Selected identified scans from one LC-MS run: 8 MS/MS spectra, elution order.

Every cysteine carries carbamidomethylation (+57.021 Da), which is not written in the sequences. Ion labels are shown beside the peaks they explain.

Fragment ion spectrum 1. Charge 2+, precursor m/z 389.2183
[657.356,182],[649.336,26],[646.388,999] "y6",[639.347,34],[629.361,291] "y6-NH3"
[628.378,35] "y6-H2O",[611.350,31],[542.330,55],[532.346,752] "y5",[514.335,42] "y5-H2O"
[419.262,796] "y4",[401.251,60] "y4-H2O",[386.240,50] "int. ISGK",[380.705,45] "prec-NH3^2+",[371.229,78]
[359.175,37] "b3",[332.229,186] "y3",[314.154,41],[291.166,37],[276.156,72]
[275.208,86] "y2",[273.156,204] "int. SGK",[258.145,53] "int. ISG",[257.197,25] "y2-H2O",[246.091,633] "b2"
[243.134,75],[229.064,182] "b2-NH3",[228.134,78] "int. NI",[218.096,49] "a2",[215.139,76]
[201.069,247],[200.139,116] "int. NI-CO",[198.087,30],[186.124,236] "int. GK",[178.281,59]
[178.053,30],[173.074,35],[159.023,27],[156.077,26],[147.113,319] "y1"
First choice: MNISGKK
How sure: firm, 99%
Modifications: none; Chemical formula: C32H60N10O10S; Calculated monoisotopic mass: 776.4215 Da; Bond coverage: 6 of 6; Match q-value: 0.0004; Neutral mass: 776.422 Da

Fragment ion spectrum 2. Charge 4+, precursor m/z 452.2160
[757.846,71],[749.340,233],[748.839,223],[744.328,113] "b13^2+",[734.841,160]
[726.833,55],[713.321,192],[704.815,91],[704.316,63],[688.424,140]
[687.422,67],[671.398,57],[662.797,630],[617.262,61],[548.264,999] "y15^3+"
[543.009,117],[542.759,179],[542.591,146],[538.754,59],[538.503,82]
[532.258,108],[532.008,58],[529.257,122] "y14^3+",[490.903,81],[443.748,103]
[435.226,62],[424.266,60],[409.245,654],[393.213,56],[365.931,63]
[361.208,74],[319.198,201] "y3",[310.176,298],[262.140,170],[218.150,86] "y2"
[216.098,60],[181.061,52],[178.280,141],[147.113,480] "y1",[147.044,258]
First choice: YGNSSRDRYATTDTAK
How sure: good, 90%
Modifications: none; Chemical formula: C74H116N24O29; Calculated monoisotopic mass: 1804.8340 Da; Bond coverage: 5 of 15; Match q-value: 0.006; Neutral mass: 1804.835 Da

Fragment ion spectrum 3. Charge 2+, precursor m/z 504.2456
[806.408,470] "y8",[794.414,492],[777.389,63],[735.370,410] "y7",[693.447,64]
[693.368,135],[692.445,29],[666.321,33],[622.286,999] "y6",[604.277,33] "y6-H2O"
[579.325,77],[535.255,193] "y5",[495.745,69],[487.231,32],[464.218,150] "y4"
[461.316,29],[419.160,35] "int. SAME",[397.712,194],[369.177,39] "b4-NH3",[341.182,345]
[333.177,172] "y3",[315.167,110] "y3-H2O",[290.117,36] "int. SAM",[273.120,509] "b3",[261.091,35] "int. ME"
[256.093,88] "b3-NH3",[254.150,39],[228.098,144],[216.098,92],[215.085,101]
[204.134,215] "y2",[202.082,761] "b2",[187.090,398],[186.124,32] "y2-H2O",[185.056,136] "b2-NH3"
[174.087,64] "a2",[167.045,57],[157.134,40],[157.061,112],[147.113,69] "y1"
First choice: SNALSAMEGK
How sure: firm, 99%
Modifications: none; Chemical formula: C40H70N12O16S; Calculated monoisotopic mass: 1006.4753 Da; Bond coverage: 8 of 9; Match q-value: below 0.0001; Neutral mass: 1006.477 Da

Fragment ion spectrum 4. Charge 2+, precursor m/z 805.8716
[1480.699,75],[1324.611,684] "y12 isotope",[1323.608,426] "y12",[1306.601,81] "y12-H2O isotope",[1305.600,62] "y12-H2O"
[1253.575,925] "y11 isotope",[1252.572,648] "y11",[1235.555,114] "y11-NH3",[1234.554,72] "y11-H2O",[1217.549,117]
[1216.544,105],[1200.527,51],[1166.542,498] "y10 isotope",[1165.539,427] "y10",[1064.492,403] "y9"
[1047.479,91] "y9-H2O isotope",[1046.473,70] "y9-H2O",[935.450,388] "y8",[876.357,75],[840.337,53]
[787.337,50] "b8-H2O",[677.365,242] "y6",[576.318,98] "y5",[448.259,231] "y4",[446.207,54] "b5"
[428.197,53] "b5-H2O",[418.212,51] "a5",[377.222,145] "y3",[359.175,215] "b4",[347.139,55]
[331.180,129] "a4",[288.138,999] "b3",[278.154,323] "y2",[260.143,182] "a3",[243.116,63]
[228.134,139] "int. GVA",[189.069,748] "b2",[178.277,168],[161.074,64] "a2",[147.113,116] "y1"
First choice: MGVASTEEETQAVMK
How sure: firm, 99%
Modifications: none; Chemical formula: C65H111N17O26S2; Calculated monoisotopic mass: 1609.7328 Da; Bond coverage: 12 of 14; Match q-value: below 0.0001; Neutral mass: 1609.729 Da

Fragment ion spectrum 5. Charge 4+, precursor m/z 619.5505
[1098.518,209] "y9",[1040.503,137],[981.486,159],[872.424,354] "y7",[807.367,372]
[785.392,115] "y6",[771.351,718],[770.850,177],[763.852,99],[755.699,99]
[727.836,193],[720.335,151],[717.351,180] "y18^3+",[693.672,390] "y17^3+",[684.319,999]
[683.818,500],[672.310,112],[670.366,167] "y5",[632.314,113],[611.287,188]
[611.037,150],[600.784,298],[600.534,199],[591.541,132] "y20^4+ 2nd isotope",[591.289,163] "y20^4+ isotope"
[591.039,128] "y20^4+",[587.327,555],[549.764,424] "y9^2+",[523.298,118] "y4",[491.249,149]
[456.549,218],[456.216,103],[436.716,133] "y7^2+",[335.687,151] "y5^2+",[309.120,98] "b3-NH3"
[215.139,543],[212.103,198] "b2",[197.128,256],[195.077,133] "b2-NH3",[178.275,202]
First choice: NPNAPFQIRHSDPESDFYRGK
How sure: good, 90%
Modifications: none; Chemical formula: C109H159N33O34; Calculated monoisotopic mass: 2474.1727 Da; Bond coverage: 9 of 20; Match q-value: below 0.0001; Neutral mass: 2474.173 Da

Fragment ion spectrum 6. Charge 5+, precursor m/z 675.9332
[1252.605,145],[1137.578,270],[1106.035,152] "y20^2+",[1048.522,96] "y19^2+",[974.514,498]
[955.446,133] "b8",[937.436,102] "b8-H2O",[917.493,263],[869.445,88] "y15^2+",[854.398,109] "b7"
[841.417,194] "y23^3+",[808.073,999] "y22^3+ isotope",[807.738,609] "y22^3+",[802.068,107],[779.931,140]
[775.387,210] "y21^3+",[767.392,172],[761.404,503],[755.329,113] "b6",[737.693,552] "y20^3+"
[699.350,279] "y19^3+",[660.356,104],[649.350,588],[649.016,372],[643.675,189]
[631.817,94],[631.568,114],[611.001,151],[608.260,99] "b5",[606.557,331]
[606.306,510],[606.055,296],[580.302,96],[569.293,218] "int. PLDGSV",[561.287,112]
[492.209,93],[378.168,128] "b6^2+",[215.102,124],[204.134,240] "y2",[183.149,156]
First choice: NPVCHFVTPLDGSVDVDEHRRPEAITTEGK
How sure: good, 90%
Modifications: only the fixed ones; Chemical formula: C144H227N43O49S; Calculated monoisotopic mass: 3374.6314 Da; Bond coverage: 9 of 29; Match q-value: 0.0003; Neutral mass: 3374.630 Da

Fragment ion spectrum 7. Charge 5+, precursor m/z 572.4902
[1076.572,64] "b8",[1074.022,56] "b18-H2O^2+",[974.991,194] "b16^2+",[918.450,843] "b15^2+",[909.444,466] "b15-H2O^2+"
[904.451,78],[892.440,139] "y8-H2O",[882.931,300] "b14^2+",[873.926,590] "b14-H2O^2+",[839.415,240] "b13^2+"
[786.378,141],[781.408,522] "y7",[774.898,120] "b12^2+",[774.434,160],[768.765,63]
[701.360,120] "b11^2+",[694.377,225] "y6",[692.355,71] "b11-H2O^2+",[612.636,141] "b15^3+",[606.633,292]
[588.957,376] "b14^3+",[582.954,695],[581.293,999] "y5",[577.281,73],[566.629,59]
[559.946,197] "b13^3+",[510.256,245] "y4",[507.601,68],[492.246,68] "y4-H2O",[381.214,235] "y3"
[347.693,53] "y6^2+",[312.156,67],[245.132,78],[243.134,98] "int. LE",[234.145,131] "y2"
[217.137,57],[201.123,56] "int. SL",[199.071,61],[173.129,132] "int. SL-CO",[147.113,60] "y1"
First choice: WVRQQIQHHSTFESALESLAEFSK
How sure: firm, 99%
Modifications: none; Chemical formula: C128H192N36O39; Calculated monoisotopic mass: 2857.4147 Da; Bond coverage: 14 of 23; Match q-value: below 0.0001; Neutral mass: 2857.415 Da

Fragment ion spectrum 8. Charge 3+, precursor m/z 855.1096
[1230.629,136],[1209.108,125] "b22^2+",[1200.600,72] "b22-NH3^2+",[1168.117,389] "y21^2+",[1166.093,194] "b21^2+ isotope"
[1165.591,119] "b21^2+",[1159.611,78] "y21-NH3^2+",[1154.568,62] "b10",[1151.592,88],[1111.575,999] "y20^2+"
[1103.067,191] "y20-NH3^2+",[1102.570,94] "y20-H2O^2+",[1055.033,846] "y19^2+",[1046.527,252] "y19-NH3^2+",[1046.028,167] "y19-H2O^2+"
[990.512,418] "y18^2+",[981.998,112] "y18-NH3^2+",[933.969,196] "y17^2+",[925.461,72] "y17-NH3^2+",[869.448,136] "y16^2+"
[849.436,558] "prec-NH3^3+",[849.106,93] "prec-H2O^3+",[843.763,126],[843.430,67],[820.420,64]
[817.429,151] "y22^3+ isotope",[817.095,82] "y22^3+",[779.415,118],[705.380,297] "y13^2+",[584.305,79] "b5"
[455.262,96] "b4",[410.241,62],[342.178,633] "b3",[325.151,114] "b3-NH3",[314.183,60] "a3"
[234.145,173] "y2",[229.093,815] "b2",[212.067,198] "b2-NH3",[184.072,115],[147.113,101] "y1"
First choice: NNLLEIEVNDLRERFSAASSASK
How sure: good, 90%
Modifications: none; Chemical formula: C108H179N33O39; Calculated monoisotopic mass: 2562.3038 Da; Bond coverage: 10 of 22; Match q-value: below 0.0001; Neutral mass: 2562.307 Da

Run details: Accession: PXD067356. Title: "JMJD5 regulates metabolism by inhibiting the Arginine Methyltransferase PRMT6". Organisms in this study: Homo sapiens and Mus musculus. PAC digest on HILIC beads (KingFisher) with trypsin; nanoLC on 25 cm Aurora C18 column, 70 min gradient; Orbitrap Fusion Lumos, DIA mode (45 windows). Recorded for this sample: genotype: JMJD5 wild type. The peptides result from digestion with trypsin. Tandem mass spectra were obtained on Orbitrap Fusion Lumos by means of HCD fragmentation.